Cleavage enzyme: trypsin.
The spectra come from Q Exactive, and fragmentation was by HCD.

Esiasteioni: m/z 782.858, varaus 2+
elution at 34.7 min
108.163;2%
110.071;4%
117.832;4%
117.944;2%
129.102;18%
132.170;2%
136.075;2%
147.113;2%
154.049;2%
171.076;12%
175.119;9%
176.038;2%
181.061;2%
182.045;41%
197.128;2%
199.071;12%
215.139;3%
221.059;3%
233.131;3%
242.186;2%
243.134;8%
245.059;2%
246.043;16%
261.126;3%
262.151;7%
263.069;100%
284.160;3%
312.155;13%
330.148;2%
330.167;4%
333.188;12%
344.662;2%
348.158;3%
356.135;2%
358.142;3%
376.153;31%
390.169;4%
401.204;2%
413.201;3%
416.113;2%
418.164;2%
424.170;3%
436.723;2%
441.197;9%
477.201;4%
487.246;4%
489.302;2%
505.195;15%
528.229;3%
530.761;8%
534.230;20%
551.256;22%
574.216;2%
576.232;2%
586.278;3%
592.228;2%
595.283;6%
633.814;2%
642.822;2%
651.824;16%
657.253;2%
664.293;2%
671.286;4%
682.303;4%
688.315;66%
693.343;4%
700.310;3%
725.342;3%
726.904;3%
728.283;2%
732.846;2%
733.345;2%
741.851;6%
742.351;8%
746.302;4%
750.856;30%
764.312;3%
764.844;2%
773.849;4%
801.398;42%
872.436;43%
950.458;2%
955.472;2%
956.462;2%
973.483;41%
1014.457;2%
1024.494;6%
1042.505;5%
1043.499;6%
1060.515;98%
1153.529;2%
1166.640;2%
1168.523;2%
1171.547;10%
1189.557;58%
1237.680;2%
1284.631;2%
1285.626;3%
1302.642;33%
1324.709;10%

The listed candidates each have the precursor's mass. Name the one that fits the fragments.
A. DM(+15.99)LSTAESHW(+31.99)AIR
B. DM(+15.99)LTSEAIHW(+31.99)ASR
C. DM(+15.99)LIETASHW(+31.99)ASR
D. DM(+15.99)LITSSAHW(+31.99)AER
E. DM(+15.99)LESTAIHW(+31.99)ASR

Option: E; peptide: DM(+15.99)LESTAIHW(+31.99)ASR. Totals of matched b and y ions: 11 for A, 19 for B, 13 for C, 8 for D and 24 for E.

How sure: 0.90
Peak labels:
m/z 110.071: H immonium
m/z 175.119: y1
m/z 199.071: b2-CH4SO
m/z 215.139: int(LE-CO)
m/z 233.131: int(M(+15.99)L-CO)
m/z 243.134: int(LE)
m/z 245.059: b2-H2O
m/z 261.126: int(M(+15.99)L)
m/z 262.151: y2
m/z 263.069: b2
m/z 312.155: b3-CH4SO
m/z 330.167: int(LES)
m/z 333.188: y3
m/z 348.158: a3
m/z 356.135: int(HW(+31.99))
m/z 358.142: b3-H2O
m/z 376.153: b3
m/z 390.169: int(M(+15.99)LE)
m/z 401.204: y6(2+)
m/z 436.723: y7(2+)
m/z 441.197: b4-CH4SO
m/z 477.201: a4
m/z 487.246: y8(2+)
m/z 505.195: b4
m/z 528.229: b5-CH4SO
m/z 530.761: y9(2+)
m/z 534.230: y4-NH3
m/z 551.256: y4
m/z 574.216: b5-H2O
m/z 586.278: y10-H2O(2+)
m/z 592.228: b5
m/z 595.283: y10(2+)
m/z 642.822: y11-H2O(2+)
m/z 651.824: y11(2+)
m/z 671.286: y5-NH3
m/z 688.315: y5
m/z 693.343: y12-CH4SO(2+)
m/z 700.310: b7-CH4SO
m/z 725.342: y12(2+)
m/z 746.302: b7-H2O
m/z 750.856: prec-CH4SO(2+)
m/z 764.312: b7
m/z 773.849: prec-H2O(2+)
m/z 801.398: y6
m/z 872.436: y7
m/z 950.458: b9-CH4SO
m/z 955.472: y8-H2O
m/z 956.462: y8-NH3
m/z 973.483: y8
m/z 1014.457: b9
m/z 1042.505: y9-H2O
m/z 1043.499: y9-H2O iso1
m/z 1060.515: y9
m/z 1168.523: b10-CH4SO
m/z 1171.547: y10-H2O
m/z 1189.557: y10
m/z 1284.631: y11-H2O
m/z 1285.626: y11-NH3
m/z 1302.642: y11